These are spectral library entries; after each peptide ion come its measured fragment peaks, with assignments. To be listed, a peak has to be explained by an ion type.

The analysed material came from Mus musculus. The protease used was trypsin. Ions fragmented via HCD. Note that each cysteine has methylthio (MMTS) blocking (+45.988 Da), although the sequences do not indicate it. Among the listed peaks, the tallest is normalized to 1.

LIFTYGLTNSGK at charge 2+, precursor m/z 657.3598
```text
1087.543, 0.639 [y10]
1069.532, 0.093 [y10-H2O]
940.475, 0.364 [y9]
922.466, 0.057 [y9-H2O]
839.427, 0.474 [y8]
676.363, 0.431 [y7]
619.343, 0.071 [y6]
535.270, 0.033 [y10-H2O^2]
506.258, 0.216 [y5]
457.284, 0.051 [b4-H2O]
405.210, 0.106 [y4]
291.166, 0.063 [y3]
249.124, 0.213 [int FT]
227.176, 0.530 [b2]
221.129, 0.158 [int FT-CO]
216.098, 0.031 [int TN]
215.139, 0.035 [int LT]
204.134, 0.030 [y2]
199.181, 1.000 [a2]
187.145, 0.030 [int LT-CO]
187.108, 0.079 [y2-NH3]
186.124, 0.056 [y2-H2O]
171.113, 0.069 [int GL]
147.113, 0.191 [y1]
136.076, 0.331 [imm(Y)]
130.086, 0.079 [y1-NH3]
129.103, 0.148 [y1-H2O]
120.081, 0.865 [imm(F)]
```
How sure: almost certain, 99%

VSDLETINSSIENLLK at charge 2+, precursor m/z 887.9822
```text
1360.733, 0.379 [y12]
1231.688, 0.876 [y11]
1130.639, 0.326 [y10]
1017.554, 1.000 [y9]
903.514, 0.297 [y8]
816.484, 0.109 [y7]
645.308, 0.076 [b6]
627.297, 0.246 [b6-H2O]
616.365, 0.225 [y5]
544.259, 0.107 [b5]
487.322, 0.106 [y4]
445.192, 0.095 [int SDLE]
415.220, 0.069 [b4]
387.223, 0.102 [a4]
302.135, 0.515 [b3]
284.123, 0.218 [b3-H2O]
229.118, 0.081 [int DL]
201.123, 0.107 [int SI]
187.108, 0.098 [b2]
147.112, 0.133 [y1]
```
How sure: highly likely, 90%

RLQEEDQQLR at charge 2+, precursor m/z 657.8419
```text
1158.576, 0.128 [y9]
1140.562, 0.170 [b9]
1112.563, 0.095 [a9]
1045.491, 0.073 [y8]
1027.479, 0.164 [b8]
917.432, 0.047 [y7]
899.421, 0.092 [b7]
788.391, 0.074 [y6]
771.363, 0.677 [b6]
754.338, 0.068 [b6-NH3]
649.328, 1.000 [precursor-NH3^2]
648.835, 0.091 [precursor-H2O^2]
544.320, 0.667 [y4]
527.293, 0.090 [b4]
505.241, 0.084 [b8-H2O^2]
271.176, 0.055 [y2-NH3]
175.119, 0.312 [y1]
158.092, 0.058 [y1-NH3]
157.108, 0.046 [y1-H2O]
```
How sure: almost certain, 99%